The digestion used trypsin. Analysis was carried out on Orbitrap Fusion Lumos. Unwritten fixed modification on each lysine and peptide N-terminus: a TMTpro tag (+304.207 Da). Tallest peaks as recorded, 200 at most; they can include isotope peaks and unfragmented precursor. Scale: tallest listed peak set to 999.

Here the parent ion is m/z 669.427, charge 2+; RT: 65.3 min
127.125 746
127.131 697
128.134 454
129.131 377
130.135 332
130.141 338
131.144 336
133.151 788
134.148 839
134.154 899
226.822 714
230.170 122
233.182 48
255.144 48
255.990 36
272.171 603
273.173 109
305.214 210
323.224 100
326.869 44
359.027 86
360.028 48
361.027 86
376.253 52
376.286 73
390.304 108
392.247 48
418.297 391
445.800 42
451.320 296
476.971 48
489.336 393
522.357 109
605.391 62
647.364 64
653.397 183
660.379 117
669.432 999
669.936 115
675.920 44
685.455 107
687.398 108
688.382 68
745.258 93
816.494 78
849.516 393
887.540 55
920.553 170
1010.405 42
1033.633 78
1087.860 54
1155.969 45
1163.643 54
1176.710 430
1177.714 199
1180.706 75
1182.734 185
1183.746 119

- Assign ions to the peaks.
  127.125 tag reporter | 127.131 tag reporter | 128.134 tag reporter | 129.131 tag reporter | 130.135 tag reporter | 130.141 tag reporter | 131.144 tag reporter | 133.151 tag reporter | 134.148 tag reporter | 134.154 tag reporter | 305.214 cleaved tag | 390.304 a1 | 418.297 b1 | 451.320 y1 | 489.336 b2 | 522.357 y2 | 653.397 y3 | 685.455 b4 | 816.494 b5 | 849.516 y5 | 887.540 b6 | 920.553 y6

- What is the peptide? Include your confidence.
  #1 LAPVMAK (confidence 0.95)